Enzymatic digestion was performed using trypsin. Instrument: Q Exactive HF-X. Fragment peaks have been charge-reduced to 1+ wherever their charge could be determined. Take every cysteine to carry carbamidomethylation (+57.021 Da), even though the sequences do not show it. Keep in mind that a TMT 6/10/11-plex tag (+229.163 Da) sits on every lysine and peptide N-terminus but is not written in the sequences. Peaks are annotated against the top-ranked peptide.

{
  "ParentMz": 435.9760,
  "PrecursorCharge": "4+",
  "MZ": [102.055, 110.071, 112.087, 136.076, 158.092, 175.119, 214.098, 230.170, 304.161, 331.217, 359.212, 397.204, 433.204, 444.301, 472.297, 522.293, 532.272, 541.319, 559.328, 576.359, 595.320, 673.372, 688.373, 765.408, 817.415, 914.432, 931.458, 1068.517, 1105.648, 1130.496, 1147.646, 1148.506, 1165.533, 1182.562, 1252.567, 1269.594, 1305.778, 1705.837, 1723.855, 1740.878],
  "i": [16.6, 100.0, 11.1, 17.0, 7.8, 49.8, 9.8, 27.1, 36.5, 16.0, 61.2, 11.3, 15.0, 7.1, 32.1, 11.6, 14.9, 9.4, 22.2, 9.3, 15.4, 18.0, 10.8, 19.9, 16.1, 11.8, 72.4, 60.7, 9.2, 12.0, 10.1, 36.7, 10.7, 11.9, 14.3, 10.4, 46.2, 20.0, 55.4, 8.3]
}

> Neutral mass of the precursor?
Neutral mass = 4 × (m/z − 1.00728) = 1739.875 Da.

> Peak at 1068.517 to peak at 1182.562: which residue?
The difference is 114.045, which corresponds to asparagine (N), residue mass 114.043.

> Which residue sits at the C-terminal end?
Arginine, i.e. R.

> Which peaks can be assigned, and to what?
  110.071 immonium H
  931.458 y7
  359.212 b1
  1068.517 y8
  175.119 y1
  304.161 y2
  472.297 b2
  230.170 intact tag
  559.328 b3
  673.372 b4
  102.055 immonium E
  817.415 y6
  331.217 a1
  433.204 y3
  532.272 y4
  1252.567 y10-17
  1182.562 y9
  914.432 y7-17
  397.204 b5-17^2
  112.087 immonium R-17
  688.373 y5
  1165.533 y9-17
  1269.594 y10
  541.319 b3-18
  1740.878 precursor
  158.092 y1-17
  444.301 a2

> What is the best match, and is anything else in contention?
1) ELSNHNERVEER (almost certain)

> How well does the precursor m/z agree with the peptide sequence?
The calculated value is m/z 435.9761, and the resulting error is -0.3 ppm.